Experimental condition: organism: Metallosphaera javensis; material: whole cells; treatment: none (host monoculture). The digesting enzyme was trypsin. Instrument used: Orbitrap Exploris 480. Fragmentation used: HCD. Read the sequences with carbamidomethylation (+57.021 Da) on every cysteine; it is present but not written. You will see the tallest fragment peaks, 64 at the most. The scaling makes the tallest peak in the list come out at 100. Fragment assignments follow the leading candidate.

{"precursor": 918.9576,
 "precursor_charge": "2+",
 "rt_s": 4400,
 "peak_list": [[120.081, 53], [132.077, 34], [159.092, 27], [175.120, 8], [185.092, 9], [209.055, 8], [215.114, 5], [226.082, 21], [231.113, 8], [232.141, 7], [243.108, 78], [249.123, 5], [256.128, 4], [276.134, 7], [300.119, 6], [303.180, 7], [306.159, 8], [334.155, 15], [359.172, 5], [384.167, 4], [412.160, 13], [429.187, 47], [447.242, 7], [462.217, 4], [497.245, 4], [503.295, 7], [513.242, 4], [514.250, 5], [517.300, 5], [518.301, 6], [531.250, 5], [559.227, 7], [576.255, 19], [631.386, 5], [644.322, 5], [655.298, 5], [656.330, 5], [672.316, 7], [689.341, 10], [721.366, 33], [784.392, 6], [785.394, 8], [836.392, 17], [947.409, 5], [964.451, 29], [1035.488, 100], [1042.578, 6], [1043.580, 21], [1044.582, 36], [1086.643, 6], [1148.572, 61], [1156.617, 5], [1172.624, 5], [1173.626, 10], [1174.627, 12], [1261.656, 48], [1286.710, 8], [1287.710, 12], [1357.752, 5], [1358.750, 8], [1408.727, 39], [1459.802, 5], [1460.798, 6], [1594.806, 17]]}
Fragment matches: 175.120 (y1 +R), 232.141 (y2 +G), 303.180 (y3 +A), 503.295 (y5 +SL), 721.366 (y7 +SM), 836.392 (y8 +D), 964.451 (y9 +Q), 1035.488 (y10 +A), 1148.572 (y11 +I), 1261.656 (y12 +L), 1408.727 (y13 +F), 1594.806 (y14 +W), 243.108 (b2 +NQ), 429.187 (b3 +W), 576.255 (b4 +F), 689.341 (b5 +L), 226.082 (b2-NH3), 412.160 (b3-NH3), 559.227 (b4-NH3), 672.316 (b5-NH3), 785.394 (b6-NH3), 215.114 (a2), 306.159 (int(WF-CO)), 334.155 (int(WF)), 447.242 (int(WFL)), 120.081 (imm. F), 159.092 (imm. W)
Putative peptide: NQWFLIAQDSMSLAGR (confidence 0.99)
Modified residues: none
Monoisotopic mass: 1835.8989 Da
Precursor mass error: +1.0 ppm
Matched intensity: 70%
Backbone bonds with an ion: 12 of 15
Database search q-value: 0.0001
Measured neutral mass: 1835.901 Da